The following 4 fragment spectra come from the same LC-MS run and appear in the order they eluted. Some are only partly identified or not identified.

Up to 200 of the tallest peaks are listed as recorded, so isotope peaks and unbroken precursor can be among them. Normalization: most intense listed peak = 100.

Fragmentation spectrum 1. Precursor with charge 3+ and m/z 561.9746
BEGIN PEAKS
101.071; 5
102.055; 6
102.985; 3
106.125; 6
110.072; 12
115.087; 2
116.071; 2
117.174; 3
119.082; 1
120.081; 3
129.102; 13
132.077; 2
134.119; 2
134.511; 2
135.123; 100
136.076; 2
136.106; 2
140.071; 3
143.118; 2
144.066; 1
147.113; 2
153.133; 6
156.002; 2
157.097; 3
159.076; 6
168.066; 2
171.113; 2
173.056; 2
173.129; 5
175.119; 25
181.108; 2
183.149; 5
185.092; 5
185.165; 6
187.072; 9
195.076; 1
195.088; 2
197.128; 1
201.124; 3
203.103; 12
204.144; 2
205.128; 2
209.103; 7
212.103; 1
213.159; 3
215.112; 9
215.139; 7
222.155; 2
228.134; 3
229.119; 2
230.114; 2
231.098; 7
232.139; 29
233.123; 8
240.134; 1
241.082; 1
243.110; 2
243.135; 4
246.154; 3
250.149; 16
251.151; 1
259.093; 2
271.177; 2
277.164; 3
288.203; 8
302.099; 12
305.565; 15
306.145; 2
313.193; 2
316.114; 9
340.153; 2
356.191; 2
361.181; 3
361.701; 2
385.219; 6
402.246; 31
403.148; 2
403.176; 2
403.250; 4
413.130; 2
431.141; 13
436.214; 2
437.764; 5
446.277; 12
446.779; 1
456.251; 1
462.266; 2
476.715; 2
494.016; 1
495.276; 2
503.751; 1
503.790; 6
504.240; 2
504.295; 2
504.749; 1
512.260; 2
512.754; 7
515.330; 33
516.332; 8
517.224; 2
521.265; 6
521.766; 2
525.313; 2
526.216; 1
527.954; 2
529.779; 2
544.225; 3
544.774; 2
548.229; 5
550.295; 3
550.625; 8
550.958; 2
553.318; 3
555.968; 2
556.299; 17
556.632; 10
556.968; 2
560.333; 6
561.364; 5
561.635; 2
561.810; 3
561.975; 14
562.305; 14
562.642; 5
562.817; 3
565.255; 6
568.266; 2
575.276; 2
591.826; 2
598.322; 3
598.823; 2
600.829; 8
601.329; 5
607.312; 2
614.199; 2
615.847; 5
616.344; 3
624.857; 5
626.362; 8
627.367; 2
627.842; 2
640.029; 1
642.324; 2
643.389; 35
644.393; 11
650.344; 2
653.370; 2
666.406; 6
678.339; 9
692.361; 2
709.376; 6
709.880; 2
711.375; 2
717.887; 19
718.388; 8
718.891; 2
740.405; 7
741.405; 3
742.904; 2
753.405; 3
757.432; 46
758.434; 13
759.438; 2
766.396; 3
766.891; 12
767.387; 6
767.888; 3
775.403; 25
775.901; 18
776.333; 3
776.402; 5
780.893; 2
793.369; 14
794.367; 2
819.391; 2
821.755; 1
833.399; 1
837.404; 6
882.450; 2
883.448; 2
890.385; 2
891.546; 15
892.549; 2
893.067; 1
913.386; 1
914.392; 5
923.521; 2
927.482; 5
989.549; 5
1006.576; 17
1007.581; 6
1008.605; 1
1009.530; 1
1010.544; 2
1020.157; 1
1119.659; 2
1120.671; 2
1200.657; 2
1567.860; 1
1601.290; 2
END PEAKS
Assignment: not identified

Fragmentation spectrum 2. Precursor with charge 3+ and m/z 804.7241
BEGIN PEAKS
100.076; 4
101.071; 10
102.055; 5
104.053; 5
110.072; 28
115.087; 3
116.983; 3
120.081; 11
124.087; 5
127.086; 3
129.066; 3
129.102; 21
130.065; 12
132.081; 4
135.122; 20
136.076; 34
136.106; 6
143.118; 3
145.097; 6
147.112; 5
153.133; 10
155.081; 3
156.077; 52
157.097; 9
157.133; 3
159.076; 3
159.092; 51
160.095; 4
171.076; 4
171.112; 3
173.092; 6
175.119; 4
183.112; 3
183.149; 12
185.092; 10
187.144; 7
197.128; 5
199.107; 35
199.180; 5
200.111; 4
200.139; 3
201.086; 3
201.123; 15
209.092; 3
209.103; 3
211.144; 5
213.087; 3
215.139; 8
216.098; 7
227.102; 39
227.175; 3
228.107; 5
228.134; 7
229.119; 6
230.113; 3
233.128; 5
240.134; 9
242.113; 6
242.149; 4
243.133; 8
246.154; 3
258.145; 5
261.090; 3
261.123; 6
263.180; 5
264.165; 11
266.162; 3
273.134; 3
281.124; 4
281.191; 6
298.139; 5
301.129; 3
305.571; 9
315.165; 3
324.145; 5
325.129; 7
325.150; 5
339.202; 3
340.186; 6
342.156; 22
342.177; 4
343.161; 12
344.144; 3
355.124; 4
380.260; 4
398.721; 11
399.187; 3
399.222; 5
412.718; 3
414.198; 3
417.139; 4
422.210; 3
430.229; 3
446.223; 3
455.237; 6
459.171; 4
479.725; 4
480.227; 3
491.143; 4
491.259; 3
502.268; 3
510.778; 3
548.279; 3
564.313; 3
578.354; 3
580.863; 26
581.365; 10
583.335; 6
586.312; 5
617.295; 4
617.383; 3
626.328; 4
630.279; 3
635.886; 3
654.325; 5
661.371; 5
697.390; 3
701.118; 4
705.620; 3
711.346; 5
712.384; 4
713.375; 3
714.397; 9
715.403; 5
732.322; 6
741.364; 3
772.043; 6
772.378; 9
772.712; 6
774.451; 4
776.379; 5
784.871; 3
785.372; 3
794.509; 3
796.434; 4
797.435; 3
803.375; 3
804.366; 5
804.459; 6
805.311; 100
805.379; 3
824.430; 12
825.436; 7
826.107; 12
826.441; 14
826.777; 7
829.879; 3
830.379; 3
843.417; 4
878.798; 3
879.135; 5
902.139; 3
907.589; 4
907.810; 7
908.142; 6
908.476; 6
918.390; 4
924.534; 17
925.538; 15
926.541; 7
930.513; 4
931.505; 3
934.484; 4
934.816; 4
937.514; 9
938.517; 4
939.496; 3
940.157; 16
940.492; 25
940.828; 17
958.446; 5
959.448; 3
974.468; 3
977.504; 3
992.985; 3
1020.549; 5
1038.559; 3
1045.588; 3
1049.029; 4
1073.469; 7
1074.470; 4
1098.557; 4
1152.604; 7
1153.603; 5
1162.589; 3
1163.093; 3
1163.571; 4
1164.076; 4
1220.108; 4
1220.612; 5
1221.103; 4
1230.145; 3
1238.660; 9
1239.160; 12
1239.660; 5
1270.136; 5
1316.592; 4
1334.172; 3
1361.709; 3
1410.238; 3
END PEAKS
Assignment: no reliable match

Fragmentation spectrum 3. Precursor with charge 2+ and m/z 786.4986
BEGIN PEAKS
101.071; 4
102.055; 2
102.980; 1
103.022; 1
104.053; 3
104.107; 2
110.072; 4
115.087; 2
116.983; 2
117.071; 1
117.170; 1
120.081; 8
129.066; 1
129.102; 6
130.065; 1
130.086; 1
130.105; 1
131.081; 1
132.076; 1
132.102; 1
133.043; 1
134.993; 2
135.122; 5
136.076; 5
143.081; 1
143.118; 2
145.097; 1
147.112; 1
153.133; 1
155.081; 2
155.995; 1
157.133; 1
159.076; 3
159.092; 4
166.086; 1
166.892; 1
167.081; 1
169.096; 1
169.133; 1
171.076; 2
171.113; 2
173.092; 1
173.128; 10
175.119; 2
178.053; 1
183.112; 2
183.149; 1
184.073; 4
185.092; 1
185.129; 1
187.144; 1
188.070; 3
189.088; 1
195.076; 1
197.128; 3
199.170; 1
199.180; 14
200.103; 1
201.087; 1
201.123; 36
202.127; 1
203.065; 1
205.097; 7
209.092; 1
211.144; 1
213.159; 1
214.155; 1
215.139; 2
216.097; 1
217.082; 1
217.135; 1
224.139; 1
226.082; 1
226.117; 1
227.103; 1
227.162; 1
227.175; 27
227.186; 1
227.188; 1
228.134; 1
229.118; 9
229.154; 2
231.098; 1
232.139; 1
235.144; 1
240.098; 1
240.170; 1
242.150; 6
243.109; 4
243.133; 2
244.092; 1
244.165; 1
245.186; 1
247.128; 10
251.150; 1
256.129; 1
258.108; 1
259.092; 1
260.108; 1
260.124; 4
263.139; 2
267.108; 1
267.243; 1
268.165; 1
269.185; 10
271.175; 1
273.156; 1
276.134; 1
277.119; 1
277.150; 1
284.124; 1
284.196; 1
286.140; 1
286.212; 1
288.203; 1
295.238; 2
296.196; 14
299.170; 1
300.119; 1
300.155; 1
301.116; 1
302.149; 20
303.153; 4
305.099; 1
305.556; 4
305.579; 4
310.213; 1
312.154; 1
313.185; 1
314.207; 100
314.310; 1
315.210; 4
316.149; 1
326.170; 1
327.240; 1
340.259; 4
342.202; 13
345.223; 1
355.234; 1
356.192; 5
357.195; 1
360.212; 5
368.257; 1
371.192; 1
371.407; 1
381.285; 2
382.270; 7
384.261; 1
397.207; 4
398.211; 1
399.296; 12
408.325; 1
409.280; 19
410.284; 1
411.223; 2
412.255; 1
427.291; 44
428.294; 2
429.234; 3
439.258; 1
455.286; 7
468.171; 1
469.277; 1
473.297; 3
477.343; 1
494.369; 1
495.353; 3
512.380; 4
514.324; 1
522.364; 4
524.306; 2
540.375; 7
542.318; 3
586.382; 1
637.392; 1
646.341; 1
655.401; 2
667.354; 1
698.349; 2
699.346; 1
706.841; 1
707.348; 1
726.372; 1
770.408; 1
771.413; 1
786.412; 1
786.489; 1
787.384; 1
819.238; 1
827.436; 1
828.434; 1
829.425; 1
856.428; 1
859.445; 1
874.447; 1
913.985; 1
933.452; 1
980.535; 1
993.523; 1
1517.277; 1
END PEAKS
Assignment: no reliable match

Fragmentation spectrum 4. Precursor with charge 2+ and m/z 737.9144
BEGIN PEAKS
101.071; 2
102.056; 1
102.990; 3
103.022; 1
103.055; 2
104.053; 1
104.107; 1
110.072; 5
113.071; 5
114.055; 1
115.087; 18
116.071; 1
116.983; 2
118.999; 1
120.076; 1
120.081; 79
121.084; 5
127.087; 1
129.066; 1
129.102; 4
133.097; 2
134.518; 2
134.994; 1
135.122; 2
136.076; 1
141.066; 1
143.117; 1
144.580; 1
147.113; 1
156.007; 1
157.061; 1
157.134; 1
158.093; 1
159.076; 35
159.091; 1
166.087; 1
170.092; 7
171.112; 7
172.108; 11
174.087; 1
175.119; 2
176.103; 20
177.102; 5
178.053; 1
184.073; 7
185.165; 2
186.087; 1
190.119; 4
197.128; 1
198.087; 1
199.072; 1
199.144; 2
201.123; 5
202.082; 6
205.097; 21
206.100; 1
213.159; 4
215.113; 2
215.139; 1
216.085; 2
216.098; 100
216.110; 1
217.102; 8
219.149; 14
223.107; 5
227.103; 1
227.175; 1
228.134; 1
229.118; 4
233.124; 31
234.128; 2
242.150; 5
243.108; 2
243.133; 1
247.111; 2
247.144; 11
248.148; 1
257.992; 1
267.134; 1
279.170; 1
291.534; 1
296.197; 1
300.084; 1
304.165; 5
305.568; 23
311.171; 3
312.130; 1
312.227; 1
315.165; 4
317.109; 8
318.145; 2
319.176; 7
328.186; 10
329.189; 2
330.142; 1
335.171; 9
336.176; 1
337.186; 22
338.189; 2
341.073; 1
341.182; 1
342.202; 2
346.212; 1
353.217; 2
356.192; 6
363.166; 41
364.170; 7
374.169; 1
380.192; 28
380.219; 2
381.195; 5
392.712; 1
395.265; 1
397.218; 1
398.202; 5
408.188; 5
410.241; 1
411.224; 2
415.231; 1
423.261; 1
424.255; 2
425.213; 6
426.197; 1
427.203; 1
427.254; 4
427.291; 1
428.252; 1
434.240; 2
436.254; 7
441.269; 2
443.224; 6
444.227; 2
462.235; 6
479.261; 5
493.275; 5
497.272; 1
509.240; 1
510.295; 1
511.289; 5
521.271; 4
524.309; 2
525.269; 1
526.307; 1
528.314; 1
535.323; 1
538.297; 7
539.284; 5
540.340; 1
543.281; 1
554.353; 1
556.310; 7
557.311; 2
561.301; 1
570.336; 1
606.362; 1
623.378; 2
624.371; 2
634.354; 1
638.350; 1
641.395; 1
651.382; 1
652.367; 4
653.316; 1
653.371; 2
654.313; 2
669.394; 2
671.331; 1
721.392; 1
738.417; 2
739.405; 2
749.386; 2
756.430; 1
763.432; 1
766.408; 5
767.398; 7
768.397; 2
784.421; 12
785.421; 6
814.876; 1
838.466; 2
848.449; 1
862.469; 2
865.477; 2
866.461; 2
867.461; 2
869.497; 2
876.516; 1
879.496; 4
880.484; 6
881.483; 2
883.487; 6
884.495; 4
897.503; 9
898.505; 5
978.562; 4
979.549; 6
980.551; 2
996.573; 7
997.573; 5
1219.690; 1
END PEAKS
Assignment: not identified

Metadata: The sample originates from Mus musculus. Bone/cartilage: DTT/IAA, 4 M GuHCl, trypsin; plasma and cryomilled skin: urea/SDS extraction, methanol/chloroform precipitation, trypsin; C18 SPE. Nano-LC (50 cm EASY-Spray, 60 min gradient) on Orbitrap Fusion Lumos or Q Exactive HF. Recorded for this sample: treatment: pulsed SILAC heavy lysine diet. Digestion: trypsin. Fragmentation mode: HCD.